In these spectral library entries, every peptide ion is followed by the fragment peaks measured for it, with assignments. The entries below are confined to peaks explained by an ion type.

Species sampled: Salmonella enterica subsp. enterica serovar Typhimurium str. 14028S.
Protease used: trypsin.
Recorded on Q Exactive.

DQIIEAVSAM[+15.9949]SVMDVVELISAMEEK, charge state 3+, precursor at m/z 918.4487
227.066 = 9 [b2-17]
244.093 = 84 [b2]
247.076 = 7 [MD internal]
258.146 = 12 [y2-18]
276.155 = 8 [y2]
314.171 = 8 [IEA internal]
346.145 = 12 [VMD internal]
357.178 = 69 [b3]
387.188 = 13 [y3-18]
405.192 = 16 [y3]
470.261 = 17 [b4]
536.237 = 24 [y4]
581.284 = 8 [b5-18]
599.304 = 13 [b5]
607.275 = 41 [y5]
670.341 = 43 [b6]
694.307 = 100 [y6]
769.408 = 45 [b7]
807.389 = 78 [y7]
856.438 = 15 [b8]
909.473 = 14 [b9-18]
920.472 = 39 [y8]
1049.517 = 84 [y9]
1074.508 = 15 [b10]
1148.571 = 62 [y10]
1247.648 = 17 [y11]
1362.665 = 16 [y12]
1493.729 = 73 [y13]
Confidence: firm, 98%

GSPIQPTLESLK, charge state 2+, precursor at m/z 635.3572
101.072 = 5 [Q immonium]
102.055 = 2 [E immonium]
129.103 = 5 [y1-18]
147.113 = 4 [y1]
183.149 = 24 [PI-28 internal]
211.144 = 14 [PI internal]
224.103 = 8 [b3-18]
242.114 = 6 [b3]
242.150 = 3 [IQ internal]
243.135 = 2 [LE internal]
260.197 = 3 [y2]
327.201 = 8 [a4]
339.203 = 22 [PIQ internal]
347.230 = 5 [y3]
355.198 = 3 [b4]
458.261 = 3 [y8(2+)]
465.248 = 2 [b5-18]
476.269 = 3 [y4]
483.256 = 4 [b5]
589.354 = 3 [y5]
690.405 = 4 [y6]
787.458 = 100 [y7]
897.500 = 22 [y8-18]
898.488 = 35 [y8-17]
915.518 = 22 [y8]
1028.607 = 12 [y9]
1125.647 = 44 [y10]
Confidence: firm, 99%

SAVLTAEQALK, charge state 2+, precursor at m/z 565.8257
84.045 = 5 [E-18 immonium]
86.097 = 23 [L/I immonium]
129.103 = 9 [y1-18]
131.082 = 16 [a2]
147.113 = 11 [y1]
159.076 = 27 [b2]
215.139 = 6 [LT internal]
258.144 = 34 [b3]
659.370 = 22 [y6]
760.420 = 100 [y7]
873.502 = 78 [y8]
Confidence: firm, 99%

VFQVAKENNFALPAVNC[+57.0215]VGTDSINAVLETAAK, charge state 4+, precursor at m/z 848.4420
247.144 = 10 [b2]
268.165 = 14 [PAV internal]
375.200 = 21 [b3]
382.208 = 18 [PAVN internal]
519.276 = 19 [y5]
542.242 = 13 [PAVNC[+57.0215] internal]
545.308 = 9 [b5]
550.302 = 6 [y11-17(2+)]
632.362 = 40 [y6]
731.434 = 27 [y7]
802.469 = 19 [y8]
899.498 = 6 [y9-17]
916.509 = 78 [y9]
1006.512 = 19 [y20-18(2+)]
1029.581 = 14 [y10]
1030.531 = 58 [b9]
1116.613 = 21 [y11]
1149.606 = 25 [a10]
1177.598 = 32 [b10]
1231.650 = 32 [y12]
1248.624 = 40 [b11]
1332.696 = 19 [y13]
1344.691 = 8 [b12-17]
1361.713 = 25 [b12]
1371.708 = 13 [y14-18]
1372.689 = 7 [y14-17]
1389.723 = 92 [y14]
1488.788 = 18 [y15]
1648.831 = 7 [y16]
2011.998 = 17 [y20-18]
2030.025 = 100 [y20]
Confidence: firm, 99%

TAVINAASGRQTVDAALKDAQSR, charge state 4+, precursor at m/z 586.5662
145.097 = 20 [a2]
173.092 = 24 [b2]
175.119 = 4 [y1]
254.150 = 5 [b3-18]
272.159 = 9 [b3]
461.246 = 12 [y4]
568.297 = 10 [y16(3+)]
576.274 = 17 [y5]
704.368 = 19 [y6]
817.457 = 7 [y7]
887.452 = 8 [y17(2+)]
959.523 = 20 [y9]
971.487 = 5 [y19-17(2+)]
1074.551 = 4 [y10]
1702.880 = 17 [y16]
1844.946 = 30 [y18]
1959.003 = 100 [y19]
2072.074 = 42 [y20]
2171.155 = 19 [y21]
Confidence: firm, 99%